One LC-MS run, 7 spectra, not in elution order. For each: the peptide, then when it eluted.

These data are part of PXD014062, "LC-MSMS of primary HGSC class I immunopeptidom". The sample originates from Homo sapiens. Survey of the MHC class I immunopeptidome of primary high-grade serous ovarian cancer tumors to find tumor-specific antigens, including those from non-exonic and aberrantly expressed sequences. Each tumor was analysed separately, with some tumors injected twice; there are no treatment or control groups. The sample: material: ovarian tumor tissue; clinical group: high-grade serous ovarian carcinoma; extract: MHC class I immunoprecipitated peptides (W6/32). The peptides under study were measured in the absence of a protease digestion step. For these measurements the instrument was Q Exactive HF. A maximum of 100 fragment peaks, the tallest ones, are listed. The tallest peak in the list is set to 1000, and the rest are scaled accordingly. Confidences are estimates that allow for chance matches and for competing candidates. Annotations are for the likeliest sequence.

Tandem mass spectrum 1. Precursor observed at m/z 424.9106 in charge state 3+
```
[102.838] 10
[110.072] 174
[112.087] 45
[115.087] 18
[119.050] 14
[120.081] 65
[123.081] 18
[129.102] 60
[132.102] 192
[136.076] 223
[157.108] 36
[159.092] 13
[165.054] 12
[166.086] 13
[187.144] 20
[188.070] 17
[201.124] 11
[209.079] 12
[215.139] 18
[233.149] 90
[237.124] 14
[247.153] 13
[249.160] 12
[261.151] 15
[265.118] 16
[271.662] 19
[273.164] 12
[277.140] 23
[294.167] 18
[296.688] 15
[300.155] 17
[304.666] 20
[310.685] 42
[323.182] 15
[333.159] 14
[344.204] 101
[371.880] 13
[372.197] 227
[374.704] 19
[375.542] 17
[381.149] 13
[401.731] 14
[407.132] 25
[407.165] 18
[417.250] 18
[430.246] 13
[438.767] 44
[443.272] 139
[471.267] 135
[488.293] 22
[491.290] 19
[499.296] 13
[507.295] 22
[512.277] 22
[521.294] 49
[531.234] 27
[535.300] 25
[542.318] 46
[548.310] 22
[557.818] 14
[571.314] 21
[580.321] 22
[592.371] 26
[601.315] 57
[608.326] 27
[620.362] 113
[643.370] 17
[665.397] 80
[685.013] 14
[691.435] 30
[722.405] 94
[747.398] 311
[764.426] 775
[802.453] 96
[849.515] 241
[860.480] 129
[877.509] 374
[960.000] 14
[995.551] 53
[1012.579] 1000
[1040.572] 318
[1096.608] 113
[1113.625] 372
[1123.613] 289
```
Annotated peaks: 132.10 [y1] | 233.15 [y2] | 665.40 [y5] | 802.45 [y6] | 401.73 [y6(2+)] | 372.20 [b4] | 471.27 [b5] | 608.33 [b6] | 304.67 [b6(2+)] | 764.43 [b7] | 877.51 [b8] | 1040.57 [b9] | 571.31 [b10(2+)] | 215.14 [y2-H2O] | 491.29 [y4-H2O] | 747.40 [b7-NH3] | 860.48 [b8-NH3] | 512.28 [b9-NH3(2+)] | 1123.61 [b10-H2O] | 273.16 [a3] | 344.20 [a4] | 443.27 [a5] | 849.52 [a8] | 1012.58 [a9] | 237.12 [internal YT-CO] | 265.12 [internal YT] | 294.17 [internal HR] | 110.07 [imm(H)] | 112.09 [imm(R-NH3)] | 136.08 [imm(Y)]
Peptide call: RSGAVHRLYTL
Assignment confidence: 0.99
RT (min): 32.6

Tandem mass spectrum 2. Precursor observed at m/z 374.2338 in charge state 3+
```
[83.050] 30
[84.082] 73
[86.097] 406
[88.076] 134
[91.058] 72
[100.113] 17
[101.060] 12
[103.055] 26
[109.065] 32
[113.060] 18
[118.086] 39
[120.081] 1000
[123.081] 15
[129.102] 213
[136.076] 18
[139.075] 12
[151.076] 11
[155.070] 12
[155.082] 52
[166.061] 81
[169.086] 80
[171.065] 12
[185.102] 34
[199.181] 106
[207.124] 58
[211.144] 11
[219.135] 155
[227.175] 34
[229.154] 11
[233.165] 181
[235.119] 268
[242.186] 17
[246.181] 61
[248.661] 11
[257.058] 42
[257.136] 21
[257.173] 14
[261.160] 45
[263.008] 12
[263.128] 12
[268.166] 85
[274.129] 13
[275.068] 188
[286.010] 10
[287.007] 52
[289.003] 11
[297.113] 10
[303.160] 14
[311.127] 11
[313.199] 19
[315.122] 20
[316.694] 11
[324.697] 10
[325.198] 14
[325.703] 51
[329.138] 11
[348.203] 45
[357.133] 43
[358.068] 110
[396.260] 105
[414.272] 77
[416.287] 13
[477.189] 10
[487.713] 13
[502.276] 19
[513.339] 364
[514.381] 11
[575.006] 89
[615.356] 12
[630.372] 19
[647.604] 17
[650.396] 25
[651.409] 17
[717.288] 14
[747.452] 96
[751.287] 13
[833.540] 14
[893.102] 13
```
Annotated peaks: 118.09 [y1] | 246.18 [y2] | 416.29 [y4] | 513.34 [y5] | 257.17 [y5(2+)] | 650.40 [y6] | 325.70 [y6(2+)] | 747.45 [y7] | 261.16 [b2] | 229.15 [y2-NH3] | 248.66 [y5-NH3(2+)] | 233.17 [a2] | 155.08 [internal PG] | 199.18 [internal LL-CO] | 207.12 [internal PH-CO] | 211.14 [internal LP] | 227.18 [internal LL] | 235.12 [internal PH] | 242.19 [internal LK] | 268.17 [internal PGL] | 348.20 [internal LPH] | 396.26 [internal PGLK] | 502.28 [internal PHPGL] | 630.37 [internal PHPGLK] | 84.08 [imm(K-NH3)] | 86.10 [imm(L/I)] | 120.08 [imm(F)]
Peptide call: FLLPHPGLKV
Assignment confidence: 0.99
RT (min): 48.6

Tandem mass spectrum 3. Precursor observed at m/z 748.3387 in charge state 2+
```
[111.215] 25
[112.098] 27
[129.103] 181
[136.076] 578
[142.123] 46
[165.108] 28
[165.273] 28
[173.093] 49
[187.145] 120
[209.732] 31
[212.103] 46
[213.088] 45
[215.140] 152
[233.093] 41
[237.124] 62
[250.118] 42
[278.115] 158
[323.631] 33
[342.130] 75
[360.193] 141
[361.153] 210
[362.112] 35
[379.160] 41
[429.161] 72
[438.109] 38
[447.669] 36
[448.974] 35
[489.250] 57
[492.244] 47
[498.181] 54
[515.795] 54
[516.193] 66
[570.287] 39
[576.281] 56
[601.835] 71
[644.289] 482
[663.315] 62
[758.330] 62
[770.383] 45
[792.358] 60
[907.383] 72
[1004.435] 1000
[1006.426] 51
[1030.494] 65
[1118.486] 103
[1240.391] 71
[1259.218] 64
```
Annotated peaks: 361.15 [y3] | 489.25 [y4] | 576.28 [y5] | 663.32 [y6] | 792.36 [y7] | 907.38 [y8] | 1004.44 [y9] | 1118.49 [y10] | 215.14 [b2] | 492.24 [b4] | 360.19 [b3-H2O] | 187.15 [a2] | 212.10 [internal NP] | 213.09 [internal PD] | 250.12 [internal YN-CO] | 278.12 [internal YN] | 342.13 [internal PDE] | 379.16 [internal TYN] | 429.16 [internal PDES] | 516.19 [internal PDESS] | 644.29 [internal PDESSK] | 136.08 [imm(Y)]
Peptide call: LTYNPDESSKPNM
Assignment confidence: 0.99
RT (min): 29.0

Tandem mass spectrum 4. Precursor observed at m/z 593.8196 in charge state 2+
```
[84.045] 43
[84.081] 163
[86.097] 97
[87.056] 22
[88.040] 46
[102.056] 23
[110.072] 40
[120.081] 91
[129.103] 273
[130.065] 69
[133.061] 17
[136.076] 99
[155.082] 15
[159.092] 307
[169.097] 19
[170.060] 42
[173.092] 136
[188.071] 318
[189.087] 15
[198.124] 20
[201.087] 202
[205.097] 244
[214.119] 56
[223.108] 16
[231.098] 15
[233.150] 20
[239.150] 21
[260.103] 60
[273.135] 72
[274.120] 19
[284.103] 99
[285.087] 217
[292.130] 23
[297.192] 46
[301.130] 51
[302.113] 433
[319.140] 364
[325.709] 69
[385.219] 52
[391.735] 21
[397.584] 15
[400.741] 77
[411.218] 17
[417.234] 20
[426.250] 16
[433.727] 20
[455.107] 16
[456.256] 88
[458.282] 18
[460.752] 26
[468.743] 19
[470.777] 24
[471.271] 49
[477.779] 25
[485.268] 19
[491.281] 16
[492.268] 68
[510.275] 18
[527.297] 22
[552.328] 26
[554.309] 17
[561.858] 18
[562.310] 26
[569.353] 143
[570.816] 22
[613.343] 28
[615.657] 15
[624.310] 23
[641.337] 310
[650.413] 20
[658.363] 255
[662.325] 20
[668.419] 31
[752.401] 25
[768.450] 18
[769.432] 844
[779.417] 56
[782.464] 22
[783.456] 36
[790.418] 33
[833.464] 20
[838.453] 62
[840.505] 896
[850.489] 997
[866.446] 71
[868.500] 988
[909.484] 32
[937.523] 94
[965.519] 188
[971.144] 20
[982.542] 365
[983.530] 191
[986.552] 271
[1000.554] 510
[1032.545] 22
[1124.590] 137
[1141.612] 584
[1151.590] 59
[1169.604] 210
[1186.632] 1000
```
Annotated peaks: 205.10 [y1] | 319.14 [y2] | 986.55 [y8] | 201.09 [b2] | 456.26 [b4] | 527.30 [b5] | 641.34 [b6] | 769.43 [b7] | 385.22 [b7(2+)] | 868.50 [b8] | 982.54 [b9] | 301.13 [y2-H2O] | 302.11 [y2-NH3] | 485.27 [y8-NH3(2+)] | 624.31 [b6-NH3] | 752.40 [b7-NH3] | 850.49 [b8-H2O] | 965.52 [b9-NH3] | 173.09 [a2] | 613.34 [a6] | 840.51 [a8] | 1186.63 [precursor] | 214.12 [internal VN] | 84.05 [imm(E-H2O)] | 84.08 [imm(K-NH3)] | 87.06 [imm(N)] | 102.06 [imm(E)] | 159.09 [imm(W)]
Peptide call: AEVRANKVNW
Assignment confidence: 0.99
RT (min): 30.0

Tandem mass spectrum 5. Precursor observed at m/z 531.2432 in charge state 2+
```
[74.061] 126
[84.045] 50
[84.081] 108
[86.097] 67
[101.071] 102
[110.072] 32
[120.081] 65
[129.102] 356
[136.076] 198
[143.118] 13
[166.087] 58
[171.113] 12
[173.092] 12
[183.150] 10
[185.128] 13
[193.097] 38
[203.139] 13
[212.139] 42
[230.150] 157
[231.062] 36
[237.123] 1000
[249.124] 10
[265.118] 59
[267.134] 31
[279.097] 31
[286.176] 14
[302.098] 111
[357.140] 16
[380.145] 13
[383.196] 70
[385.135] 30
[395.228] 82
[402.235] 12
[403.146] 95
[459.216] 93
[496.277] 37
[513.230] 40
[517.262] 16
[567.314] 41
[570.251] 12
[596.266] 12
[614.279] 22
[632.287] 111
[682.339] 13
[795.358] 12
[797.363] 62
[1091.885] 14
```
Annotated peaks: 166.09 [y1] | 267.13 [y2] | 395.23 [y3] | 496.28 [y4] | 567.31 [y5] | 682.34 [y6] | 797.36 [y7] | 265.12 [b2] | 380.15 [b3] | 795.36 [b7] | 249.12 [y2-H2O] | 74.06 [a1] | 237.12 [a2] | 173.09 [internal AT] | 212.14 [internal TK-H2O] | 230.15 [internal TK] | 231.06 [internal DD] | 279.10 [internal YD] | 302.10 [internal DDA] | 402.24 [internal ATKT] | 403.15 [internal DDAT] | 84.08 [imm(K-NH3)] | 120.08 [imm(F)] | 136.08 [imm(Y)]
Peptide call: TYDDATKTF
Assignment confidence: 0.99
RT (min): 28.2

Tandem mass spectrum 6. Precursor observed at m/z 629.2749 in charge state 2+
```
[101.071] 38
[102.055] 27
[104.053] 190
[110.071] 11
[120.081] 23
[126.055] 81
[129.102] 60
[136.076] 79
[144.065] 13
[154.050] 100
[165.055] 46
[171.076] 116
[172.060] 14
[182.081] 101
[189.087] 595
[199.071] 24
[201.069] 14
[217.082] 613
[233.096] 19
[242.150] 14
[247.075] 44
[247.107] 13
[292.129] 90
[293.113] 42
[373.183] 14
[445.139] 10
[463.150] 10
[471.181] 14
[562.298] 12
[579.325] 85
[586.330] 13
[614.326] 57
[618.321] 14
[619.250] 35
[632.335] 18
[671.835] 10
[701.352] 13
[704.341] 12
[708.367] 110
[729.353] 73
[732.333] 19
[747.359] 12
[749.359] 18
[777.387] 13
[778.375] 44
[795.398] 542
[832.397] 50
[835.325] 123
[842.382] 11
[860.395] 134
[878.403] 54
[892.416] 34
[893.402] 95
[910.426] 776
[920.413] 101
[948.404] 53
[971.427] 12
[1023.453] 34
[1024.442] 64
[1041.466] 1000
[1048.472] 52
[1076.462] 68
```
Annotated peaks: 182.08 [y1] | 579.33 [y4] | 708.37 [y5] | 795.40 [y6] | 910.43 [y7] | 1041.47 [y8] | 217.08 [b2] | 463.15 [b4] | 835.33 [b7] | 948.40 [b8] | 1076.46 [b9] | 292.13 [y2-H2O] | 293.11 [y2-NH3] | 562.30 [y4-NH3] | 777.39 [y6-H2O] | 778.38 [y6-NH3] | 892.42 [y7-H2O] | 893.40 [y7-NH3] | 1023.45 [y8-H2O] | 1024.44 [y8-NH3] | 199.07 [b2-H2O] | 445.14 [b4-H2O] | 189.09 [a2] | 920.41 [a8] | 1048.47 [a9] | 242.15 [internal LQ] | 247.08 [internal MD] | 373.18 [internal SER] | 101.07 [imm(Q)] | 102.06 [imm(E)] | 104.05 [imm(M)] | 136.08 [imm(Y)]
Peptide call: SEMDSERLQY
Assignment confidence: 0.99
RT (min): 32.8

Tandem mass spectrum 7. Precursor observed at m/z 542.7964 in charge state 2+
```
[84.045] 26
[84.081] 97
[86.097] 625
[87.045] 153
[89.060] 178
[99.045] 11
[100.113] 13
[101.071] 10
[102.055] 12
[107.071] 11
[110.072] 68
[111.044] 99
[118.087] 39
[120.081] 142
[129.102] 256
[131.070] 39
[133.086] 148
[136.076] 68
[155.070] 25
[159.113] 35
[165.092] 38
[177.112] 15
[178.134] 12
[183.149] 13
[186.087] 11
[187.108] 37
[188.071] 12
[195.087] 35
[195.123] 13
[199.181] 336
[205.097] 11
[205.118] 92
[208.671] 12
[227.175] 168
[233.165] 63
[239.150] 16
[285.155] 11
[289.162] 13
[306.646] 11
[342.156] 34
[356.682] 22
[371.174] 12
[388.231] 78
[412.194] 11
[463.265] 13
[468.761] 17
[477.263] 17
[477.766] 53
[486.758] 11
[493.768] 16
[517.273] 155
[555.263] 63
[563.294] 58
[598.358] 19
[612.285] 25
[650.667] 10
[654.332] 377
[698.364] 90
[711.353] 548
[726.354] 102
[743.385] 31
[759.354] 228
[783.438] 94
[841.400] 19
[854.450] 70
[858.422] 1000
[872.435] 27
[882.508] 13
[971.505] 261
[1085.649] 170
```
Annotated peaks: 118.09 [y1] | 388.23 [y3] | 517.27 [y4] | 654.33 [y5] | 711.35 [y6] | 858.42 [y7] | 971.51 [y8] | 227.18 [b2] | 841.40 [y7-NH3] | 199.18 [a2] | 195.09 [internal GH] | 205.10 [internal FG] | 342.16 [internal FGH] | 84.05 [imm(E-H2O)] | 86.10 [imm(L/I)] | 102.06 [imm(E)] | 110.07 [imm(H)] | 120.08 [imm(F)]
Peptide call: ILFGHENRV
Assignment confidence: 0.99
RT (min): 33.6